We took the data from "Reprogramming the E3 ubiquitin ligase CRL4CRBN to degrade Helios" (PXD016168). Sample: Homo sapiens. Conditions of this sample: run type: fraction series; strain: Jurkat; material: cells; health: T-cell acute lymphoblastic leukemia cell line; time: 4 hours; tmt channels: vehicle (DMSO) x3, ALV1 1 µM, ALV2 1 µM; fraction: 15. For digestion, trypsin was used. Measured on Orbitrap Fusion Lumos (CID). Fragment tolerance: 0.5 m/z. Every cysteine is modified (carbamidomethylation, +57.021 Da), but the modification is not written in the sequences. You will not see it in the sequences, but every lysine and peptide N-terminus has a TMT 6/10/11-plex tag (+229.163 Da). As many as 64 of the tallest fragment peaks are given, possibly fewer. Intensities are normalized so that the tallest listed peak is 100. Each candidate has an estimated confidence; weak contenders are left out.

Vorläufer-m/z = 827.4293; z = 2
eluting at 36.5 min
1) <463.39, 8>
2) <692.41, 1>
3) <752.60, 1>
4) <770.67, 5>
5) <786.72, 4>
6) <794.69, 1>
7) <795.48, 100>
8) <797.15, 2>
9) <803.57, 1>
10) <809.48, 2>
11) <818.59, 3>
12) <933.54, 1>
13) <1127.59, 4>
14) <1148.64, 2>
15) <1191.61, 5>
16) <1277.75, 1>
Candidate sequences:
#1 M(ox)ESQLQNDSK: highly likely, 90%
PTMs: oxidation on M1
Backbone bonds with an ion: 4 of 9
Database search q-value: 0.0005
Source protein: Structural maintenance of chromosomes protein 4 (SMC4, Q9NTJ3)
Observed mass: 1652.844 Da
Order not shown by the fragments: M1-E2, S3-Q4, L5-Q6, N7-D8, S9-K10
Marked peaks:
463.39  y2
692.41  y4
818.59  precursor-H2O++
933.54  y6
1148.64  y8
1191.61  b8